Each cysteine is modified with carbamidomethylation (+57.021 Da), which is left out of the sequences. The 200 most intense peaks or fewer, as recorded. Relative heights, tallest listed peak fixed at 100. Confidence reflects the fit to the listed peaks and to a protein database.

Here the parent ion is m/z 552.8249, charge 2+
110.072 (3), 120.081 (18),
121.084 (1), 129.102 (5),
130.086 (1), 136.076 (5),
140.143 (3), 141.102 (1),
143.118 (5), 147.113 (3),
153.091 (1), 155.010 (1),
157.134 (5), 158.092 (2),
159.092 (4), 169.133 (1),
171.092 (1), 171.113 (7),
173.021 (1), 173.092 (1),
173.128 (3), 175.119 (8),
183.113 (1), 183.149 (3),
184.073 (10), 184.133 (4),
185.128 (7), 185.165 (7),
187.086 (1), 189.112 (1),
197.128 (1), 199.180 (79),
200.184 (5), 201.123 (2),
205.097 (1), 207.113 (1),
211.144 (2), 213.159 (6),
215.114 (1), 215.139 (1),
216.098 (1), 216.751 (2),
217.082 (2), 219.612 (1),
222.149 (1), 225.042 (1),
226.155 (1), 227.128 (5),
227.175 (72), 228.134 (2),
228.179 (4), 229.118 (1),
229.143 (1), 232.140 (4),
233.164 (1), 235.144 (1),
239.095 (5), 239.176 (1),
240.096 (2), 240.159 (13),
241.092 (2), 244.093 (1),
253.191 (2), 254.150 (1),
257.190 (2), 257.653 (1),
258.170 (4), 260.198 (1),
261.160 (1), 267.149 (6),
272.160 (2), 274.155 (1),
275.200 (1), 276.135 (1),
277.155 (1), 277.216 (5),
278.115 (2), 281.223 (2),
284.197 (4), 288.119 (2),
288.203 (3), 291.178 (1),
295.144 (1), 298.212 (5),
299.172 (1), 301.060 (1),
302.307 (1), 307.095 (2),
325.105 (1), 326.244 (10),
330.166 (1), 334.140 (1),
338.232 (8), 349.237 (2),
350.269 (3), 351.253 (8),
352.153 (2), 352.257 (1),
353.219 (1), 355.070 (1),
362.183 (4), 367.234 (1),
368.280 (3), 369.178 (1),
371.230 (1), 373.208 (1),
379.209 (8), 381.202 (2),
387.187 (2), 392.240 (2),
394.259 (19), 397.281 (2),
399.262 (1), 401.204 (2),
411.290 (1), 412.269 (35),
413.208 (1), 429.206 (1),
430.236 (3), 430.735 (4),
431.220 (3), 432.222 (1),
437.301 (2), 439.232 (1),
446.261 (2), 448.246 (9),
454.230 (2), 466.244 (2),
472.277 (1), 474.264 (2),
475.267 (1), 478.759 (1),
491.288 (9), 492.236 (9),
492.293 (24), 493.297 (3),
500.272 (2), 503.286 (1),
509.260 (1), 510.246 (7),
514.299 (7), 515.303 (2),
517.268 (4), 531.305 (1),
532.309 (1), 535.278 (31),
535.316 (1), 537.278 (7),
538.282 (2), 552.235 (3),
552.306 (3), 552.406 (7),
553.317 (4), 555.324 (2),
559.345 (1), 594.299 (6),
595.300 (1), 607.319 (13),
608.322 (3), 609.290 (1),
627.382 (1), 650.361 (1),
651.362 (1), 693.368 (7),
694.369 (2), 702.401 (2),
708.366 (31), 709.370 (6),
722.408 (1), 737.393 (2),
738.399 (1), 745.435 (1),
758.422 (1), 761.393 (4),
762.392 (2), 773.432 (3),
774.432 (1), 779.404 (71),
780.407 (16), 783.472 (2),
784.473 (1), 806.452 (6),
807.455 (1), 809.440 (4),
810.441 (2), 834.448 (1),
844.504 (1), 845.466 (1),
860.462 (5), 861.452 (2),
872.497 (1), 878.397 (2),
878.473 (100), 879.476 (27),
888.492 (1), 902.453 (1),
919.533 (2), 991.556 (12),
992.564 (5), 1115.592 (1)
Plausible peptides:
1. ILVATDIFGR [very high, 99%]
PTMs: none; Monoisotopic mass: 1103.6339 Da; Mass error: +1.2 ppm; Explained intensity: 57%; Bonds covered: 9 of 9; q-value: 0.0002; Species: Phaffia rhodozyma; Observed mass: 1103.635 Da; Order taken from the database: none
Ions assigned: 878.473 (y8); 199.180 (a2); 227.175 (b2); 779.404 (y7); 708.366 (y6); 879.476 (y8 iso1); 492.293 (y4); 120.081 (immonium F); 780.407 (y7 iso1); 607.319 (y5); 991.556 (y9); 326.244 (b3); 379.209 (y3); 175.119 (y1); 171.113 (int VA); 185.165 (int LV-CO); 709.370 (y6 iso1); 213.159 (int LV); 143.118 (int VA-CO); 200.184 (a2 iso1); 860.462 (y8-H2O); 992.564 (y9 iso1); 232.140 (y2); 430.735 (y8-H2O(2+)); 362.183 (y3-NH3); 228.179 (b2 iso1); 761.393 (y7-H2O); 284.197 (int LVA); 493.297 (y4 iso1); 608.322 (y5 iso1); 861.452 (y8-NH3); 201.123 (int DI-CO); 381.202 (y7-H2O(2+)); 387.187 (int VATD); 397.281 (b4); 401.204 (int ATDI); 762.392 (y7-H2O iso1); 272.160 (int VAT); 288.119 (int ATD); 217.082 (int TD); 158.092 (y1-NH3); 173.092 (int AT); 254.150 (int VAT-H2O); 233.164 (int IF-CO); 121.084 (immonium F iso1); 261.160 (int IF); 229.118 (int DI); 330.166 (int TDI); 215.114 (y2-NH3); 205.097 (int FG)

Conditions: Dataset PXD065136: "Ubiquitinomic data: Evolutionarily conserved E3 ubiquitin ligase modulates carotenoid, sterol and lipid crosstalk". Sample species: Phaffia rhodozyma. The sample: strain: CBS 6938; genotype: wild type; material: cells; time: 12 h culture; extract: K-ε-GG ubiquitin remnant peptide enrichment. Enzymatic digestion was performed using trypsin. Instrument: Q Exactive HF-X, HCD.